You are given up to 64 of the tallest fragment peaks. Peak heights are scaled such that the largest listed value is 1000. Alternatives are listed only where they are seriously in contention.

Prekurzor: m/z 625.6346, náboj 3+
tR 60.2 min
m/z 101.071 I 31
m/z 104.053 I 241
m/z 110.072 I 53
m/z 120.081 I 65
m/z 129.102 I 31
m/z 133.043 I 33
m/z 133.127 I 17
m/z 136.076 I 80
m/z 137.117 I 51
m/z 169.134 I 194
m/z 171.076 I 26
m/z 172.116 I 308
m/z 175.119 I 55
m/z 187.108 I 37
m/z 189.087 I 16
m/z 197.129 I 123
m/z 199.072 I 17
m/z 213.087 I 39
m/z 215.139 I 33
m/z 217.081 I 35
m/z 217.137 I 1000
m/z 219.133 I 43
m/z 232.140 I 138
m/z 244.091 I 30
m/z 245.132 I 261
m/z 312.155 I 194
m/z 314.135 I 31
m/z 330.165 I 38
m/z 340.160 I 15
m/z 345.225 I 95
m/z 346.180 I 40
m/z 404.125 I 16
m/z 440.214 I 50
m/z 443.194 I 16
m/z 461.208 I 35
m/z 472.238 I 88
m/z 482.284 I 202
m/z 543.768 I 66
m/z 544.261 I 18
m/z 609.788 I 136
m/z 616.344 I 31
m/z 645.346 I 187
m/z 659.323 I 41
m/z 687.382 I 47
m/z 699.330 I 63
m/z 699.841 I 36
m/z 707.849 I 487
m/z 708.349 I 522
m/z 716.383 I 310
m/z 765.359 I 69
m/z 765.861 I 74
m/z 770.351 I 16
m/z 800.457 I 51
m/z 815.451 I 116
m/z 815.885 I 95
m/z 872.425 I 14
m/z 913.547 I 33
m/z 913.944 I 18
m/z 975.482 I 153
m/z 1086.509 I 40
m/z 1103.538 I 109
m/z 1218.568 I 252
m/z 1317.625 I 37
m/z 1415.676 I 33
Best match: MLTDPVDQC(cam)VAYHLGR (99%)
Modified residues: carbamidomethylation on C9 | Precursor error: +0.3 ppm | Bond coverage: 15 of 15 | Source protein: Cyanocobalamin reductase / alkylcobalamin dealkylase (MMACHC, Q9Y4U1) | Protein positions: 74-89 | Taxon: Homo sapiens
Fragment matches: 101.071 -> immonium Q, 104.053 -> immonium M, 110.072 -> immonium H, 133.043 -> immonium C(cam), 136.076 -> immonium Y, 169.134 -> internal PV-CO, 175.119 -> y(1)+, 189.087 -> internal TD-CO, 197.129 -> internal PV, 199.072 -> internal TD-H2O, 213.087 -> internal DP, 215.139 -> internal LT, 217.081 -> internal TD, 217.137 -> a(2)+, 232.140 -> y(2)+, 244.091 -> internal DQ, 245.132 -> b(2)+, 312.155 -> internal DPV, 314.135 -> internal TDP, 330.165 -> internal LTD, 345.225 -> y(3)+, 346.180 -> b(3)+, 404.125 -> internal DQC(cam), 440.214 -> internal PVDQ, 443.194 -> b(4)-H2O+, 461.208 -> b(4)+, 482.284 -> y(4)+, 544.261 -> y(14)+++, 609.788 -> y(10)++, 645.346 -> y(5)+, 659.323 -> y(11)++, 699.330 -> y(12)-NH3++, 707.849 -> y(12)++, 708.349 -> y(12)++ 13C, 716.383 -> y(6)+, 765.359 -> y(13)++, 765.861 -> y(13)++ 13C, 815.451 -> y(7)+, 815.885 -> y(14)++, 872.425 -> y(15)++, 975.482 -> y(8)+, 1086.509 -> y(9)-NH3+, 1103.538 -> y(9)+, 1218.568 -> y(10)+, 1317.625 -> y(11)+

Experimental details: Species of origin: Homo sapiens. Sample conditions: extract: whole proteome; method: triplex SILAC (light/medium/heavy), basic reversed-phase fractionation, Q Exactive; silac mix: light DMSO, medium lenalidomide 1 uM, heavy lenalidomide 10 uM; fraction: 09. Digestion protease: trypsin. Spectra were acquired by HCD fragmentation.